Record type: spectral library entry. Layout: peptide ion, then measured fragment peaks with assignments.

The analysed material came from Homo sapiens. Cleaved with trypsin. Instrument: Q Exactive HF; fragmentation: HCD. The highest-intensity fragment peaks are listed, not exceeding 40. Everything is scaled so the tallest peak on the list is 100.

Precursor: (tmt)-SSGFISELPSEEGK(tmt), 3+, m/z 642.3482
110.072 Th, 29
120.081 Th, 35 "Imm-F"
136.076 Th, 47
157.097 Th, 14 "PS-CO internal"
167.082 Th, 13 "PS-H2O internal"
175.119 Th, 9
185.092 Th, 13 "PS internal"
199.071 Th, 8 "SE-H2O internal"
208.601 Th, 9
217.082 Th, 10 "SE internal"
230.170 Th, 100 "cleaved tag"
230.177 Th, 33
238.082 Th, 10
315.258 Th, 9
343.253 Th, 25
376.276 Th, 45 "y1"
384.297 Th, 15
416.239 Th, 28
433.297 Th, 47 "y2"
456.339 Th, 29
461.256 Th, 24 "b3"
489.359 Th, 8
513.361 Th, 14
529.321 Th, 22
557.389 Th, 22
562.340 Th, 23 "y3"
580.330 Th, 28 "a4"
585.365 Th, 10
608.324 Th, 79 "b4"
619.362 Th, 8
691.383 Th, 15 "y4"
693.415 Th, 9 "a5"
721.408 Th, 30 "b5"
778.414 Th, 32 "y5"
790.430 Th, 27 "b6-H2O"
808.440 Th, 28 "b6"
875.467 Th, 33 "y6"
909.488 Th, 21 "a7"
919.471 Th, 9 "b7-H2O"
937.483 Th, 41 "b7"
Probability correct: 0.99

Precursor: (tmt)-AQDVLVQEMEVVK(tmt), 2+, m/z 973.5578
120.081 Th, 12
136.076 Th, 13
173.150 Th, 6
186.153 Th, 6
188.160 Th, 5
230.170 Th, 78 "cleaved tag"
230.176 Th, 14
244.093 Th, 6 "QD internal"
258.109 Th, 4 "QE internal"
261.090 Th, 4 "EM internal"
273.212 Th, 12 "a1"
301.207 Th, 21 "b1"
301.242 Th, 4
329.238 Th, 6
343.161 Th, 4 "QDV internal"
357.177 Th, 4 "VQE internal"
376.276 Th, 52 "y1"
384.296 Th, 5
401.271 Th, 4 "a2"
429.266 Th, 12 "b2"
442.323 Th, 4
472.308 Th, 4
475.344 Th, 20 "y2"
544.293 Th, 100 "b3"
562.341 Th, 5
570.381 Th, 4
574.413 Th, 11 "y3"
615.366 Th, 7 "a4"
643.361 Th, 40 "b4"
703.455 Th, 5 "y4"
728.448 Th, 5 "a5"
756.445 Th, 43 "b5"
813.466 Th, 6
834.496 Th, 5 "y5"
855.514 Th, 20 "b6"
983.572 Th, 9 "b7"
1091.596 Th, 5 "y7"
1112.614 Th, 6 "b8"
1190.665 Th, 4 "y8"
1372.699 Th, 4 "b10"
Probability correct: 0.99

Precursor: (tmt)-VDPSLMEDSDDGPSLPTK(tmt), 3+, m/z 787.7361
110.072 Th, 10
120.081 Th, 11
136.076 Th, 27
167.082 Th, 16 "PS-H2O internal"
175.119 Th, 18
185.092 Th, 10 "PS internal"
208.143 Th, 8
213.087 Th, 14 "DP internal"
224.103 Th, 14
230.170 Th, 52 "cleaved tag"
230.177 Th, 8
288.203 Th, 12
301.244 Th, 8 "a1"
327.130 Th, 17
329.238 Th, 10 "b1"
376.276 Th, 43 "y1"
417.198 Th, 12
444.266 Th, 58 "b2"
477.324 Th, 22 "y2"
574.376 Th, 100 "y3"
610.340 Th, 8 "b4-H2O"
619.296 Th, 35
628.350 Th, 18 "b4"
686.395 Th, 15
690.369 Th, 8
713.440 Th, 16 "a5"
718.364 Th, 43
730.357 Th, 7
741.434 Th, 32 "b5"
796.440 Th, 10
801.394 Th, 9
853.432 Th, 8
872.431 Th, 13
872.476 Th, 13 "b6"
881.427 Th, 35
929.480 Th, 18
937.446 Th, 8
947.488 Th, 11
994.513 Th, 10
1001.519 Th, 8 "b7"
Probability correct: 0.99